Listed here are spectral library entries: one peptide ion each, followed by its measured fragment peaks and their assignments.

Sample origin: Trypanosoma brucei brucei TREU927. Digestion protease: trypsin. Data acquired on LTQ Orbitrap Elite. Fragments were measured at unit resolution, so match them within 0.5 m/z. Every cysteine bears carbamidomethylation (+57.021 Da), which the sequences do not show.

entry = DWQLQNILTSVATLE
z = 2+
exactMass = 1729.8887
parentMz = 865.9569
1) '261.12','0.09' [y2]
2) '287.34','0.04'
3) '362.20','0.05' [y3]
4) '431.15','0.07'
5) '433.32','0.05' [y4]
6) '460.12','0.05'
7) '469.31','0.05'
8) '514.40','0.06' [y5-H2O]
9) '543.16','0.08' [b4]
10) '573.33','0.07'
11) '619.32','0.09' [y6]
12) '640.69','0.09'
13) '652.82','0.04'
14) '671.43','0.05' [b5]
15) '685.78','0.06'
16) '702.37','0.06' [y7-H2O]
17) '720.51','0.16' [y7]
18) '721.50','0.06' [y7 isotope]
19) '722.42','0.06'
20) '727.29','0.18'
21) '735.62','0.07'
22) '736.50','0.06'
23) '760.76','0.04'
24) '766.30','0.05'
25) '772.14','0.05'
26) '774.67','0.17'
27) '783.73','0.97'
28) '784.62','0.05'
29) '785.39','0.04' [b6]
30) '792.37','0.17'
31) '793.00','0.15'
32) '794.16','0.05'
33) '799.65','1.00'
34) '800.62','0.25'
35) '803.00','0.12'
36) '805.94','0.04'
37) '813.07','0.16'
38) '815.57','0.04' [y8-H2O]
39) '816.51','0.05'
40) '833.51','0.33' [y8]
41) '834.47','0.14' [y8 isotope]
42) '839.80','0.04'
43) '842.89','0.06'
44) '848.26','0.20'
45) '849.09','0.11'
46) '850.98','0.05'
47) '853.46','0.05'
48) '855.10','0.04'
49) '874.58','0.04'
50) '890.10','0.07'
51) '895.90','0.05'
52) '898.38','0.28' [b7]
53) '899.64','0.14'
54) '910.43','0.04'
55) '927.59','0.04'
56) '946.58','0.05' [y9]
57) '961.24','0.05'
58) '996.43','0.15'
59) '997.36','0.04'
60) '999.71','0.04'
61) '1007.44','0.06'
62) '1011.60','0.23' [b8]
63) '1012.45','0.05' [b8 isotope]
64) '1019.33','0.04'
65) '1022.87','0.04'
66) '1034.57','0.04'
67) '1040.12','0.04'
68) '1041.94','0.04'
69) '1042.64','0.06' [y10-H2O]
70) '1060.78','0.12' [y10]
71) '1063.21','0.04'
72) '1070.22','0.06'
73) '1072.59','0.12'
74) '1073.47','0.10'
75) '1095.66','0.12' [b9-NH3]
76) '1096.78','0.05' [b9-NH3 isotope]
77) '1099.28','0.05'
78) '1104.19','0.08'
79) '1112.59','0.11' [b9]
80) '1113.75','0.04' [b9 isotope]
81) '1117.10','0.09'
82) '1118.00','0.06'
83) '1161.63','0.04'
84) '1170.67','0.08' [y11-H2O]
85) '1183.06','0.06'
86) '1183.87','0.06'
87) '1188.88','0.06'
88) '1191.37','0.06'
89) '1199.59','0.15' [b10]
90) '1200.78','0.04' [b10 isotope]
91) '1233.75','0.06'
92) '1253.65','0.04'
93) '1267.76','0.04'
94) '1280.70','0.08' [b11-H2O]
95) '1281.79','0.04'
96) '1298.67','0.10' [b11]
97) '1299.73','0.10' [b11 isotope]
98) '1369.78','0.05' [b12]
99) '1370.85','0.07'
100) '1470.76','0.05' [b13]
Estimated probability: 0.90

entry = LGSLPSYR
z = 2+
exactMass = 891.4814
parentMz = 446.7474
1) '155.14','0.01'
2) '171.15','0.05' [b2]
3) '173.20','0.01'
4) '175.10','0.01'
5) '183.17','0.01'
6) '240.07','0.03' [b3-H2O]
7) '240.95','0.01'
8) '258.25','0.04' [b3]
9) '261.82','0.05' [y4 2+]
10) '318.23','0.02' [y5 2+]
11) '325.18','0.06'
12) '326.29','0.02'
13) '343.18','0.12' [a4]
14) '344.26','0.03'
15) '353.01','0.32' [y6-H2O 2+ or b4-H2O]
16) '354.09','0.04'
17) '361.68','0.02'
18) '364.39','0.01'
19) '371.20','0.14' [b4]
20) '372.21','0.02' [b4 isotope]
21) '389.09','0.02'
22) '390.22','0.02' [y7 2+]
23) '410.30','0.01'
24) '419.42','0.01'
25) '420.39','0.01'
26) '423.79','0.01'
27) '425.13','0.04' [y3]
28) '425.92','0.02'
29) '428.57','0.06'
30) '429.39','0.02'
31) '430.91','0.01'
32) '432.24','0.02'
33) '434.31','0.02'
34) '435.60','0.01'
35) '436.99','0.09'
36) '437.91','1.00' [precursor-H2O 2+]
37) '438.79','0.05'
38) '439.97','0.02'
39) '522.32','0.55' [y4]
40) '523.26','0.13' [y4 isotope]
41) '635.50','0.02' [y5]
42) '722.47','0.09' [y6]
43) '723.52','0.03' [y6 isotope]
44) '779.43','0.05' [y7]
Estimated probability: 0.99